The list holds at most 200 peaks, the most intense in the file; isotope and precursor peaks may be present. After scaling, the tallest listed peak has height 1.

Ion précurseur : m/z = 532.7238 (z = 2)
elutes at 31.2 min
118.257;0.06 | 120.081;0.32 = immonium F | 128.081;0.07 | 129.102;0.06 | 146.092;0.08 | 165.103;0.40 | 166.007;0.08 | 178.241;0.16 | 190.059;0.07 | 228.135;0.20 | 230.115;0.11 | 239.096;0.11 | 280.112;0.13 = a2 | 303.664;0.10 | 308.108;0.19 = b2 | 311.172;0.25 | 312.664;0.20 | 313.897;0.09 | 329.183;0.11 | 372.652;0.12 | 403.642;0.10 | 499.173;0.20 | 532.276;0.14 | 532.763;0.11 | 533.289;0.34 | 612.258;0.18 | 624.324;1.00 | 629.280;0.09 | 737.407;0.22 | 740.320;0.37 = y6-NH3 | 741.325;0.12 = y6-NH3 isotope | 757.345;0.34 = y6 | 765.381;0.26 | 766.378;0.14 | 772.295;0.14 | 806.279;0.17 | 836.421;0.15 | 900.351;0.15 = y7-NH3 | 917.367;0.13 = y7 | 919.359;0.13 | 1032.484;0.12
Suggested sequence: FC(cam)GHVC(cam)ER (good)
Intensity explained: 23% | Protein's organism: Caenorhabditis elegans | Measured neutral mass: 1063.433 Da

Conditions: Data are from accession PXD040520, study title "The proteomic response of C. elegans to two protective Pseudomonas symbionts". Derived from Caenorhabditis elegans. Conditions of this sample: material: whole body; genotype: wild type; treatment: Escherichia coli OP50 (control); time: 12 h post L4 (young adult); medium: peptone-free medium plates. Protein digestion was performed with trypsin. The instrument was Orbitrap Fusion Lumos, and the fragmentation method was HCD.